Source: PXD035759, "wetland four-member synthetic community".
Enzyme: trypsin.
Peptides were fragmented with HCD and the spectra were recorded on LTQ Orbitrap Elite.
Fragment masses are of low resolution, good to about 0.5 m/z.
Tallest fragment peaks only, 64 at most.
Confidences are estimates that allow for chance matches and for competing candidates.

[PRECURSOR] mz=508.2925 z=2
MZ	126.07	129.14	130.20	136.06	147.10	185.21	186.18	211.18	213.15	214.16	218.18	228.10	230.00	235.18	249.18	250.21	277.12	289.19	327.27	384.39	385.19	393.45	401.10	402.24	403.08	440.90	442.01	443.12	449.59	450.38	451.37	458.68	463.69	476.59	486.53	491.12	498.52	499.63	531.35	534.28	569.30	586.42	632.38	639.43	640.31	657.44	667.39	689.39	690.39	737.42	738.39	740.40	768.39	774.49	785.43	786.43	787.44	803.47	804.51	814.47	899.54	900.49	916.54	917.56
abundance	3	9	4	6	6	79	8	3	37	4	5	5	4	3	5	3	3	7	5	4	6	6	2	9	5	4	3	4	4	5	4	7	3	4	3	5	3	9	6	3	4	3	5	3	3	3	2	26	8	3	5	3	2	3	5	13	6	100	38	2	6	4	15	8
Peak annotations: y1-H2O = 129.14, y1 = 147.10, a2 = 185.21, b2 = 213.15, y2 = 218.18, y3 = 289.19, b3 = 327.27, y4 = 402.24, p-H2O 2+ = 499.63, y5 = 531.35, y6 = 632.38, y7 = 689.39, y7 M+1 = 690.39, y8-H2O = 785.43, y8-NH3 = 786.43, y8-NH3 M+1 = 787.44, y8 = 803.47, y8 M+1 = 804.51, y9-NH3 = 899.54, y9 = 916.54, y9 M+1 = 917.56
Hits:
- VLNGTELAAK | almost certain
Intensity explained: 71%
Backbone bonds with an ion: 9 of 9
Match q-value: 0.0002
Protein: Bifunctional protein FolD (folD, B8I761)
Neutral mass: 1014.570 Da